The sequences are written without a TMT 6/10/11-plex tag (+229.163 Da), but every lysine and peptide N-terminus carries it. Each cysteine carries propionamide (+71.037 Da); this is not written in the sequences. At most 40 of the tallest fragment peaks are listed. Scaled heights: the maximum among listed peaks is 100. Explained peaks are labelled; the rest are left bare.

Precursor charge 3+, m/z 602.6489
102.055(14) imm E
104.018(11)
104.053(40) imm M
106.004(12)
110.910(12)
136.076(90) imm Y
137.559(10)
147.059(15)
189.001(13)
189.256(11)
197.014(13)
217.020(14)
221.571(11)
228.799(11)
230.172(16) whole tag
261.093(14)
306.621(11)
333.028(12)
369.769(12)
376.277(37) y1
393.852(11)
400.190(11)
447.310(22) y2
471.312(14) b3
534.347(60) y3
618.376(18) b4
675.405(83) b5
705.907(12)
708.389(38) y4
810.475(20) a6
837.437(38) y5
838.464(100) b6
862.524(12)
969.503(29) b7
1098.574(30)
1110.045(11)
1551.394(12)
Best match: IGAFGYMECSAK (99%)
Modifications: only the fixed ones; Formula: C75[13C]8H130N16[15N]2O22S2; Backbone bonds with an ion: 9 of 11; Protein match: Transforming protein RhoA (Rhoa, Q9QUI0); Neutral mass: 1804.925 Da; Residues whose order the peaks leave open: I1-A3

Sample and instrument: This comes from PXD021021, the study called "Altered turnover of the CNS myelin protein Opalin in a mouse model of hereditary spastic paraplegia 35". Sample source (organism): Mus musculus. Experimental condition: material: brain myelin; mixed conditions: wild type and FA2H knockout at 6, 13 and 17 months. Protein cleavage by trypsin. Instrument: LTQ Orbitrap Velos. Fragments with a clear isotope pattern were recalculated as singly charged ions.